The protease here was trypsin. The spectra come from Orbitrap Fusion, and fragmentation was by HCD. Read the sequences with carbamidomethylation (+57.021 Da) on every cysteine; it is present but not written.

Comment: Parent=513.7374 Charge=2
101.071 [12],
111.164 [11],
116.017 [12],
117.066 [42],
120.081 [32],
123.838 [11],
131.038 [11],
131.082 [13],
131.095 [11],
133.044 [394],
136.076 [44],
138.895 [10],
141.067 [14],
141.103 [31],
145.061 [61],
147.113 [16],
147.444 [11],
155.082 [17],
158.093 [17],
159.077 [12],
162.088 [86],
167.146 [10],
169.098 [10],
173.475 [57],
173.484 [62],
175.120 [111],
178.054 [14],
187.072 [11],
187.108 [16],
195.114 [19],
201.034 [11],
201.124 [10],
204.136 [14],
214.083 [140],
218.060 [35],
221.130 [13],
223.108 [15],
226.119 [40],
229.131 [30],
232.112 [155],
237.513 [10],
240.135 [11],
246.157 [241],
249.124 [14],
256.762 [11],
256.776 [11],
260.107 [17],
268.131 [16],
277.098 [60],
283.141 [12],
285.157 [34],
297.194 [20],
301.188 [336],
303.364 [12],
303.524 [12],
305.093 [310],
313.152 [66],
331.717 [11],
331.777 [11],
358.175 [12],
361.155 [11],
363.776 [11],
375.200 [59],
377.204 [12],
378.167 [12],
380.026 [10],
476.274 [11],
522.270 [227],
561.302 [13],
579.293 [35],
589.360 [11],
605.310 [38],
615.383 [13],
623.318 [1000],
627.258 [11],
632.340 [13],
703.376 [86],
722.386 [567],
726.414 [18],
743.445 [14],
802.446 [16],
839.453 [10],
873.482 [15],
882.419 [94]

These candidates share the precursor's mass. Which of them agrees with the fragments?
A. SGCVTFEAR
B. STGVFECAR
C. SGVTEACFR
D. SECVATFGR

(A)
Looking at matched b and y ions, we get 9 for A, 2 for B, 3 for C and 1 for D.

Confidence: almost certain
What each peak is: 175.120 is y1+; 246.157 is y2+; 375.200 is y3+; 522.270 is y4+; 623.318 is y5+; 722.386 is y6+; 882.419 is y7+; 145.061 is b2+; 305.093 is b3+; 158.093 is y1-NH3+; 229.131 is y2-NH3+; 358.175 is y3-NH3+; 605.310 is y5-H2O+; 117.066 is a2+; 277.098 is a3+; 201.124 is int. VT; 218.060 is int. GC; 221.130 is int. TF-CO; 232.112 is int. CV-CO; 249.124 is int. TF; 260.107 is int. CV; 361.155 is int. CVT; 378.167 is int. TFE; 120.081 is immonium F; 133.044 is immonium C(cam)